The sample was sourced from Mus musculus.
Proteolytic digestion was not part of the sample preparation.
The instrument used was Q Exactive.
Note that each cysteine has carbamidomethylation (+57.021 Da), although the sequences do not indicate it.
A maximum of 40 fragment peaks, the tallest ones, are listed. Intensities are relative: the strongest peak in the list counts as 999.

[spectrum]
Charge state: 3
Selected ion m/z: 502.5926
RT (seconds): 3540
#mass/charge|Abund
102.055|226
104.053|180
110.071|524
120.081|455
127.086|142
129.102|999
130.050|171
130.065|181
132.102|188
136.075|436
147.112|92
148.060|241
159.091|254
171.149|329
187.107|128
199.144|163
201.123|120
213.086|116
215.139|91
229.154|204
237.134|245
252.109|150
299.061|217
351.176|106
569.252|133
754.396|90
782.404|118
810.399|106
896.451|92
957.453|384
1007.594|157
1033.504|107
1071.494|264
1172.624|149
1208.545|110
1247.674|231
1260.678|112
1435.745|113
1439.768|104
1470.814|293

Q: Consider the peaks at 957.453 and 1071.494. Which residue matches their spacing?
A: Delta = 114.041; match: asparagine (N) (residue mass 114.043).

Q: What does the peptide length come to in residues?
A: It has 12 residues.

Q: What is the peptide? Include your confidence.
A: VVVHNPSRPWWE
Confidence in the match: 0.99

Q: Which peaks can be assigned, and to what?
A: 102.055 -> immonium E | 110.071 -> immonium H | 130.050 -> y1-H2O | 148.060 -> y1 | 159.091 -> immonium W | 171.149 -> a2 | 199.144 -> b2 | 351.176 -> int(VHN) | 810.399 -> int(PSRPWW) | 957.453 -> y7 | 1071.494 -> y8 | 1172.624 -> b10 | 1208.545 -> y9

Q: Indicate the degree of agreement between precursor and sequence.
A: Calculated m/z: 502.5931; error: -1.0 ppm.

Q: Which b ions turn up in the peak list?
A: b2 and b10.